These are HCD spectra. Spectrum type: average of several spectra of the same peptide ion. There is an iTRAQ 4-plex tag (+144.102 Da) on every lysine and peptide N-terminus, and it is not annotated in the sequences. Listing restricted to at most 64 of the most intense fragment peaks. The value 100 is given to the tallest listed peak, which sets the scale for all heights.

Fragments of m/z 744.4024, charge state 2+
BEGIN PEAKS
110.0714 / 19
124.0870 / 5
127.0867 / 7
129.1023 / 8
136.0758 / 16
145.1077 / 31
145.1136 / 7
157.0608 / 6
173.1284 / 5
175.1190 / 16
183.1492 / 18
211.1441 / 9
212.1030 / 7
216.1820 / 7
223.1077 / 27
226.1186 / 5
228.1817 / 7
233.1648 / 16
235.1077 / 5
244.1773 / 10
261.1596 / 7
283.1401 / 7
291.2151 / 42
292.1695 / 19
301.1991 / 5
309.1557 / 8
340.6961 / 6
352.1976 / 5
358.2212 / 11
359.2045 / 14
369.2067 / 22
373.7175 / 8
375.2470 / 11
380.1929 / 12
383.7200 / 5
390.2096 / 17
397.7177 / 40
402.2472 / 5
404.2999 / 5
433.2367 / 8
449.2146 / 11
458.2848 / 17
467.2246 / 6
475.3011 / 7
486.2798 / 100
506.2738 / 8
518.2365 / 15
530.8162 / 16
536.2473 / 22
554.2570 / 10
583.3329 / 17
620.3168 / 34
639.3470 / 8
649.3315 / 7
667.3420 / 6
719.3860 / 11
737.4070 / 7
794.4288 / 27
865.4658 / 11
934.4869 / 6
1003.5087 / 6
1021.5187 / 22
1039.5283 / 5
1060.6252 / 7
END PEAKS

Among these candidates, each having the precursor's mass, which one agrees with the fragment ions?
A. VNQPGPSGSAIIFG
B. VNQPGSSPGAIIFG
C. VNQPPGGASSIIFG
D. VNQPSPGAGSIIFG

Choice C (VNQPPGGASSIIFG). b and y ions matched: 7 for A, 6 for B, 9 for C and 6 for D.

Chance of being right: 99%
Fragment matches: cleaved tag at 145.1077, PGG internal at 212.1030, a1 at 216.1820, y2 at 223.1077, b1 at 244.1773, PGGA internal at 283.1401, PPGG internal at 309.1557, b2 at 358.2212, QPPG internal at 380.1929, a3 at 458.2848, PPGGAS internal at 467.2246, b3 at 486.2798, b4 at 583.3329, b6 at 737.4070, b7 at 794.4288, b8 at 865.4658, b9-H2O at 934.4869, b10-H2O at 1021.5187, b10 at 1039.5283